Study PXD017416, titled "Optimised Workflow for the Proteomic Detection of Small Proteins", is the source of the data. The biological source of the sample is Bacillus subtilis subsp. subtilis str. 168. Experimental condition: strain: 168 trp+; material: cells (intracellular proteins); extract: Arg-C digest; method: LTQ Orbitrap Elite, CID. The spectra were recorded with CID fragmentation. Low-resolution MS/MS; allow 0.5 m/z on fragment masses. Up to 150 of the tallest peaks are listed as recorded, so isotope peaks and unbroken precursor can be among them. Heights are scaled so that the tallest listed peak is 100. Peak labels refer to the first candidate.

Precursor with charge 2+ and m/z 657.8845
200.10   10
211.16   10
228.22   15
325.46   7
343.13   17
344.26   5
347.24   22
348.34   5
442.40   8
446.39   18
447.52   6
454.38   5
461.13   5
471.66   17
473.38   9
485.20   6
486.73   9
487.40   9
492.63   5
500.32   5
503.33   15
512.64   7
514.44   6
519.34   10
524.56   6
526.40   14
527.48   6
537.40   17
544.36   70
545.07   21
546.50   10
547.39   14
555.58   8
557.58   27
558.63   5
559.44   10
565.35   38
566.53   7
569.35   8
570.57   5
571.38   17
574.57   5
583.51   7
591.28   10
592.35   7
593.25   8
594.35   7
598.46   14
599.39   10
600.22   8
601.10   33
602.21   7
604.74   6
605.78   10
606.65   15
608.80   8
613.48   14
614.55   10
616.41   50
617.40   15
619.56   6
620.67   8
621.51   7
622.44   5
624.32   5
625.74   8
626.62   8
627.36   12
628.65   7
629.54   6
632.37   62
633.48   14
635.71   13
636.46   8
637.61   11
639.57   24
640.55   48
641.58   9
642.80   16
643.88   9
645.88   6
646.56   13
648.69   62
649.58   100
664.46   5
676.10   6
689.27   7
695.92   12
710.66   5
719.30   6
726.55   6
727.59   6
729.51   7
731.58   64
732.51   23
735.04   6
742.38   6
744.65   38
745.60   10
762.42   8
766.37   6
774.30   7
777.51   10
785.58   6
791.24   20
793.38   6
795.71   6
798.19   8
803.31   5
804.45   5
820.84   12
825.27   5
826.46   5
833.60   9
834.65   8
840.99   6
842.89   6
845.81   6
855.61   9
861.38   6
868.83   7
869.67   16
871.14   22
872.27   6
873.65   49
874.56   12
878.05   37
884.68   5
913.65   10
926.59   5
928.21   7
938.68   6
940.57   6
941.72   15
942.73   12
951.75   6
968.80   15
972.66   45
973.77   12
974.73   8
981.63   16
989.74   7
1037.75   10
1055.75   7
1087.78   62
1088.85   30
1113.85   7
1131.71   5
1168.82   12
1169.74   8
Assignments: 347.24: y3, 446.39: y4, 559.44: y5, 616.41: y6, 744.65: y7, 873.65: y8, 972.66: y9, 1087.78: y10, 544.36: y10²⁺, 601.10: y11²⁺, 228.22: b2, 343.13: b3, 442.40: b4, 571.38: b5, 869.67: b8, 1055.75: b10, 1168.82: b11, 598.46: y6-H2O, 726.55: y7-H2O, 727.59: y7-NH3, 855.61: y8-H2O, 211.16: b2-NH3, 1037.75: b10-H2O, 648.69: precursor-H2O²⁺, 447.52: y4 13C, 617.40: y6 13C, 745.60: y7 13C, 874.56: y8 13C, 973.77: y9 13C, 1088.85: y10 13C, 1169.74: b11 13C
Proposed peptides:
1. NLDVEKGIVSIK (99%)
Modifications: none; Calculated monoisotopic mass: 1313.7555 Da; Explained intensity: 34%; Cleavages seen: 11 of 11; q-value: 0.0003; Protein match: Spore protein YabP (yabP, P37558); Species: Bacillus subtilis; Neutral mass: 1313.754 Da; Stretches of unproven order: none